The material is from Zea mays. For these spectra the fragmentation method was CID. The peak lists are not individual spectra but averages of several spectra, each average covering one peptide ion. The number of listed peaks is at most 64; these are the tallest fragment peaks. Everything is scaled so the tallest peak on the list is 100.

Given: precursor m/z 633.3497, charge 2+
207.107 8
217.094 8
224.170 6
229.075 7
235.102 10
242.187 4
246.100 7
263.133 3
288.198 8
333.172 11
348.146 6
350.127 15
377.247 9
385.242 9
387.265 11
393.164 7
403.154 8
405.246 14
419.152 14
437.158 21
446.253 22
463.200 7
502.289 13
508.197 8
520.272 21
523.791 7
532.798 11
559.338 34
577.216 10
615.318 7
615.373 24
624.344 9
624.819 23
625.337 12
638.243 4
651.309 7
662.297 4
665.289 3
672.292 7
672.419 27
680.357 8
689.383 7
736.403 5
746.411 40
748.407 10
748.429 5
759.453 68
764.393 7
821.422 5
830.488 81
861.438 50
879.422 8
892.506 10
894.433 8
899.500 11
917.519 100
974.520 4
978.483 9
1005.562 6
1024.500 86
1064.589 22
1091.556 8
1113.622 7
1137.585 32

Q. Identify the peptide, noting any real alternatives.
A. KLYDMIDVLR
How sure: 99%

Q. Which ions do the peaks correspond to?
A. y_2 +LR (288.198), y_3 +V (387.265), y_4 +D (502.289), y_5 +I (615.373), y_6 +M (746.411), y_7 +D (861.438), y_8 +Y (1024.500), y_9 +L (1137.585), b_2 +KL (242.187), b_3 +Y (405.246), b_4 +D (520.272), b_5 +M (651.309), b_6 +I (764.393), b_7 +D (879.422), b_8 +V (978.483), b_9 +L (1091.556), b_2-H2O (224.170), a_3 (377.247), a_6 (736.403), p-H2O^2+ (624.344), p-NH3^2+ (624.819)

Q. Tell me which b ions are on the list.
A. b2, b3, b4, b5, b6, b7, b8 and b9.

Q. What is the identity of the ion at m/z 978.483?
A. m/z 978.483 is labelled b_8, which refers to the first 8 residues (KLYDMIDV), charge 1+.